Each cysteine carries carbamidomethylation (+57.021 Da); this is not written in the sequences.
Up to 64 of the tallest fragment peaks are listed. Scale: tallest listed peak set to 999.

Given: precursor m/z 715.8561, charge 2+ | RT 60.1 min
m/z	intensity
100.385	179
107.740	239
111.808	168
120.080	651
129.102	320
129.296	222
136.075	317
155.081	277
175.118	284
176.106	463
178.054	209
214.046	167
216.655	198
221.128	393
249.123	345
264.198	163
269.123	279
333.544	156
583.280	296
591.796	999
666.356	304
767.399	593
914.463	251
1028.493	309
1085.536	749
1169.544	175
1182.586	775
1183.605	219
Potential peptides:
  FTPGNFTNYITR [firm, 99%]
PTMs: none
Theoretical neutral mass: 1429.6990 Da
Matched intensity: 67%
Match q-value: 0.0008
Order not fixed by the main ion series: F1-T2, G4-N5, N8-T11
Assigned peaks: 175.12 y1 | 666.36 y5 | 767.40 y6 | 914.46 y7 | 1085.54 y9 | 1182.59 y10 | 591.80 y10++ | 249.12 b2 | 583.28 y10-NH3++ | 221.13 a2 | 155.08 int. PG | 269.12 int. PGN | 120.08 imm(F) | 136.08 imm(Y)

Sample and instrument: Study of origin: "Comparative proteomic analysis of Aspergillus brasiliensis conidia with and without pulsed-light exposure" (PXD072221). Sample origin: Aspergillus brasiliensis CBS 101740. Recorded for this sample: strain: CBS 101740; material: conidia; treatment: pulsed light; dose: 1.24 J/cm2. The proteins had been digested by trypsin. MS instrument: Q Exactive HF.